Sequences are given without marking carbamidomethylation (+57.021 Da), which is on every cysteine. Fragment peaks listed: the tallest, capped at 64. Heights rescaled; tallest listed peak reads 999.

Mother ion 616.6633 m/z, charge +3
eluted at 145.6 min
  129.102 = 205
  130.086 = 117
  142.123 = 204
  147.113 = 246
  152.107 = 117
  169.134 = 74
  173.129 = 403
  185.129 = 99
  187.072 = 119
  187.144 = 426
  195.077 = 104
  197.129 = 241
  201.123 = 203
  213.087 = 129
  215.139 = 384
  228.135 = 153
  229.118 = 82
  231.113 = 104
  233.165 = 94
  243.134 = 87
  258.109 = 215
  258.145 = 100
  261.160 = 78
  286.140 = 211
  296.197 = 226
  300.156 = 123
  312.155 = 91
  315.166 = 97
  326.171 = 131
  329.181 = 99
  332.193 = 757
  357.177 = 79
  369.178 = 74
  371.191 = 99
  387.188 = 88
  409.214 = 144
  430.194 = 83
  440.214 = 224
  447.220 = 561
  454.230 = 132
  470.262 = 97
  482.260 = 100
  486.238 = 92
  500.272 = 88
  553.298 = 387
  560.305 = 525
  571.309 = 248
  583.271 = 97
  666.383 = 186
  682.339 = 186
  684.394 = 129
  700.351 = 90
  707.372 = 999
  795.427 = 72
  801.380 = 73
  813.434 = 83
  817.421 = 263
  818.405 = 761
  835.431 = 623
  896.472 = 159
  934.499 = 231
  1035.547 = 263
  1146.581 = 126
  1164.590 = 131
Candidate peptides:
1. LTVADALETVQFLDGQK, confident, 99%
Formula: C82H134N20O28 | Calculated mass: 1846.9676 Da | Mass error: +0.2 ppm | Observed mass: 1846.968 Da
Peak identities: 147.11 -> y1 +K, 332.19 -> y3 +GQ, 447.22 -> y4 +D, 560.31 -> y5 +L, 707.37 -> y6 +F, 835.43 -> y7 +Q, 934.50 -> y8 +V, 1035.55 -> y9 +T, 1164.59 -> y10 +E, 817.42 -> y15++, 215.14 -> b2 +LT, 500.27 -> b5 +VAD, 571.31 -> b6 +A, 684.39 -> b7 +L, 813.43 -> b8 +E, 129.10 -> y1-H2O, 130.09 -> y1-NH3, 258.15 -> y2-NH3, 315.17 -> y3-NH3, 430.19 -> y4-NH3, 818.41 -> y7-NH3, 409.21 -> y7-H2O++, 1146.58 -> y10-H2O, 197.13 -> b2-H2O, 296.20 -> b3-H2O, 482.26 -> b5-H2O, 553.30 -> b6-H2O, 666.38 -> b7-H2O, 795.43 -> b8-H2O, 896.47 -> b9-H2O, 187.14 -> a2, 173.13 -> internal TV-CO, 185.13 -> internal AL, 187.07 -> internal AD, 201.12 -> internal TV, 228.14 -> internal VQ, 229.12 -> internal LD, 233.17 -> internal FL-CO, 243.13 -> internal LE, 258.11 -> internal ADA, 261.16 -> internal FL, 286.14 -> internal VAD, 300.16 -> internal DAL, 329.18 -> internal TVQ, 357.18 -> internal VADA, 371.19 -> internal ADAL, 387.19 -> internal TVAD

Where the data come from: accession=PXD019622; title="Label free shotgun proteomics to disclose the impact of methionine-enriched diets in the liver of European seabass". Organism(s): Dicentrarchus labrax. The sample: material: liver; time: 85 days of feeding. The protease used was trypsin. Instrument for these spectra: Q Exactive.